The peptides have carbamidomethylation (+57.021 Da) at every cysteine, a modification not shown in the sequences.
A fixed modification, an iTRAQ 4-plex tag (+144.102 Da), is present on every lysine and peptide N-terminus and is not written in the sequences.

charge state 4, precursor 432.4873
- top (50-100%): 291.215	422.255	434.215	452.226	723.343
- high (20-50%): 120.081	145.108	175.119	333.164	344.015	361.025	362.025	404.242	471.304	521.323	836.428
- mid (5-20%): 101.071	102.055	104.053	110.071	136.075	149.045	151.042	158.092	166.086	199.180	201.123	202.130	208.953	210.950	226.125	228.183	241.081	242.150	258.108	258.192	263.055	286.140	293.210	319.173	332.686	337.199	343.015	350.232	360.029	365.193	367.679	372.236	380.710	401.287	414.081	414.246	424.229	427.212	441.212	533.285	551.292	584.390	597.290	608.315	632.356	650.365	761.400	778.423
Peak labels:
y1 +K 291.215
y2 +M 422.255
y3 +V 521.323
y4 +E 650.365
y5 +Q 778.423
b1 +G 202.130
b2 +Y 365.193
b3 +S 452.226
b4 +V 551.292
b5 +G 608.315
b6 +D 723.343
b7 +L 836.428
y2-18 404.242
y4-18 632.356
y5-17 761.400
y5-18^2 380.710
b3-18 434.215
b4-18 533.285
a2 337.199
a3 424.229
int(LQ) 242.150
int(QE) 258.108
int(GDL) 286.140
imm(Q) 101.071
imm(E) 102.055
imm(M) 104.053
imm(Y) 136.075
cleaved tag 145.108
Candidate sequences:
1. GYSVGDLLQEVMK (prob. 0.99)
Modified residues: only the fixed ones | Molecular formula: C71[13C]6H127N17[15N]2O23S | Theoretical neutral mass: 1725.9215 Da | Explained intensity: 56% | Backbone bonds with an ion: 12 of 12

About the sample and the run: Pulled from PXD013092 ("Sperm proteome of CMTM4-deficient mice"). Taxon: Mus musculus. Cmtm4 knockout mice made by CRISPR-Cas9 show male infertility. Sperm proteins from pooled knockout and wild-type mice were compared by iTRAQ-labelled quantitative proteomics. Sample details: material: sperm; itraq mix: Cmtm4 knockout and wild type. Digestion of the proteins employed trypsin. What were the spectra measured on? Q Exactive.